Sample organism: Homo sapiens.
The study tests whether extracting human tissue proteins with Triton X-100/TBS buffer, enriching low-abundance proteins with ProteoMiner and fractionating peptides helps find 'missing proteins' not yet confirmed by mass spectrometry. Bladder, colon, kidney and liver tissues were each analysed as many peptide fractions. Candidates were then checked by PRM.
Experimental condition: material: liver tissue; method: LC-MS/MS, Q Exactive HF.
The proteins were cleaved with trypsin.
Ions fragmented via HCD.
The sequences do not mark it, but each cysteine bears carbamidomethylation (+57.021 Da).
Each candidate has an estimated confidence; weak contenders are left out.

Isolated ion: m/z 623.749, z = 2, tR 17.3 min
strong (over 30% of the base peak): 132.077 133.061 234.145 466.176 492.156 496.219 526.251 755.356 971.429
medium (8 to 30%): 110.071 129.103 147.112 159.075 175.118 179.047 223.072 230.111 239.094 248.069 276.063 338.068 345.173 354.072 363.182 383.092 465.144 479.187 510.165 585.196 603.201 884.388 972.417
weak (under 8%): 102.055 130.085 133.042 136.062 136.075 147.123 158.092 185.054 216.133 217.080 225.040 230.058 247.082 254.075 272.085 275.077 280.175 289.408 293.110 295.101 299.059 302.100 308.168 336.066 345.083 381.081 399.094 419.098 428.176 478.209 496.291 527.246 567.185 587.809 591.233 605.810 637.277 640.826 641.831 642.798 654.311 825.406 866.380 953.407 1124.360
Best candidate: N[Deamidated]CSETQYESK
How sure: 99%
Molecular formula: C49H75N13O23S; Calculated monoisotopic mass: 1245.4819 Da; Protein's organism: Homo sapiens
Interpreted peaks: imm E at 102.06 | y1-H2O at 129.10 | y1-NH3 at 130.09 | imm C(cam) at 133.04 | imm Y at 136.08 | y1 at 147.11 | y2-H2O at 216.13 | y2 at 234.15 | a2 at 248.07 | b2 at 276.06 | b3-H2O at 345.08 | y3-H2O at 345.17 | y3 at 363.18 | y4 at 526.25 | y5-NH3 at 637.28 | y5 at 654.31 | y6 at 755.36 | y7-H2O at 866.38 | y7 at 884.39 | y8-H2O at 953.41 | y8 at 971.43